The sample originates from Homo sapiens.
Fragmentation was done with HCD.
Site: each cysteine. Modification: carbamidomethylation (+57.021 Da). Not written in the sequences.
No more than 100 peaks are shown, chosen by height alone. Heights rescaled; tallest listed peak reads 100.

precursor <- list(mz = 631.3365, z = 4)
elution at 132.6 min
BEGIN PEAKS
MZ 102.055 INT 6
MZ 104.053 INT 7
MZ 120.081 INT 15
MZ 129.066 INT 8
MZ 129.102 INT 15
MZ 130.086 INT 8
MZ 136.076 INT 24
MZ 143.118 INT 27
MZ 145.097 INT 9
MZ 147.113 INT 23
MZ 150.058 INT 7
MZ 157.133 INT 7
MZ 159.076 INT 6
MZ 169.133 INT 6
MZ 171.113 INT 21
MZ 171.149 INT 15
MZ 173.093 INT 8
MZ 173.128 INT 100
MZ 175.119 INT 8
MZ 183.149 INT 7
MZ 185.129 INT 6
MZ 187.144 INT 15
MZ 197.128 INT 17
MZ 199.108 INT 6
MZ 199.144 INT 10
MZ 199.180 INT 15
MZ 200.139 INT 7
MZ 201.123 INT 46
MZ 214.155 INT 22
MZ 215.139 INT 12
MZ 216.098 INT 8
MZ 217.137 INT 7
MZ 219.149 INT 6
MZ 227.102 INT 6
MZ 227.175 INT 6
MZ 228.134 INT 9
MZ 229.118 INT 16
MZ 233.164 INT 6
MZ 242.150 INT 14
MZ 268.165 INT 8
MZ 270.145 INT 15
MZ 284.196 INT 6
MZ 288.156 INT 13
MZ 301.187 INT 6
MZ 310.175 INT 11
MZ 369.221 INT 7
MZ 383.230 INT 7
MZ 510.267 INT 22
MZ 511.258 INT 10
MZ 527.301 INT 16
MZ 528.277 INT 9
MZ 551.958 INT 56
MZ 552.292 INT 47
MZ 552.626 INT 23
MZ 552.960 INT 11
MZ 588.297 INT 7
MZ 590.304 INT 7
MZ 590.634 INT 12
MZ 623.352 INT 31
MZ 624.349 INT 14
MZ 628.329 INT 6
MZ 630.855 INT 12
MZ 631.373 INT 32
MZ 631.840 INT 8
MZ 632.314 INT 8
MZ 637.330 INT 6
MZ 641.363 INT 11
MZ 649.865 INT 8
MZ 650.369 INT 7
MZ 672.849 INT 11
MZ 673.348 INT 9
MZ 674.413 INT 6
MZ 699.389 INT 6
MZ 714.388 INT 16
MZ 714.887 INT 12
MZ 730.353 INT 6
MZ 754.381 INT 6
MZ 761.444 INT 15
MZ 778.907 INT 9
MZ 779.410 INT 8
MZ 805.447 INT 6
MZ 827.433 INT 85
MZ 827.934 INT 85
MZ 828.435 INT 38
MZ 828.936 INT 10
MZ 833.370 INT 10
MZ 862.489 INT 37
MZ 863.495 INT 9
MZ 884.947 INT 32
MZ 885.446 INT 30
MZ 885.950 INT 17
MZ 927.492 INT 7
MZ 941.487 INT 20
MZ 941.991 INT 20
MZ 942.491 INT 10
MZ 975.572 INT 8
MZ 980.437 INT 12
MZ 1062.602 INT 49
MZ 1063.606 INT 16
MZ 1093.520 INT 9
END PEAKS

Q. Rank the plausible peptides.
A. QIATGGIIDPEESHRLPVEVAYK
Confidence: very strong

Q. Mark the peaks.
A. 102.055 imm. E | 129.102 y1-H2O+ | 130.086 y1-NH3+ | 136.076 imm. Y | 147.113 y1+ | 214.155 a2+ | 216.098 internal TGG | 228.134 internal GGI | 242.150 b2+ | 284.196 internal GII | 310.175 y2+ | 510.267 b6-H2O+ | 528.277 b6+ | 551.958 y14+++ | 552.292 y14+++ isotope | 552.626 y14+++ 2nd isotope | 552.960 y14+++ 3rd isotope | 590.304 y15+++ | 590.634 y15+++ isotope | 623.352 b7-H2O+ | 641.363 b7+ | 649.865 y11++ | 650.369 y11++ isotope | 714.388 y12++ | 714.887 y12++ isotope | 778.907 y13++ | 779.410 y13++ isotope | 805.447 y7+ | 827.433 y14++ | 827.934 y14++ isotope | 828.435 y14++ 2nd isotope | 828.936 y14++ 3rd isotope | 884.947 y15++ | 885.446 y15++ isotope | 885.950 y15++ 2nd isotope | 941.487 y16++ | 941.991 y16++ isotope | 942.491 y16++ 2nd isotope

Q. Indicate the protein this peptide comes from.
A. Plectin (PLEC, Q15149), residues 4183 to 4205.

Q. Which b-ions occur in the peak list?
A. b2, b6 and b7.

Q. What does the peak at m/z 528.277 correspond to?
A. The m/z 528.277 peak is b6+, meaning the first 6 residues (QIATGG), charge 1+.

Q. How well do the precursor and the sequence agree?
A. The calculated value is m/z 631.3367, and the resulting error is -0.3 ppm.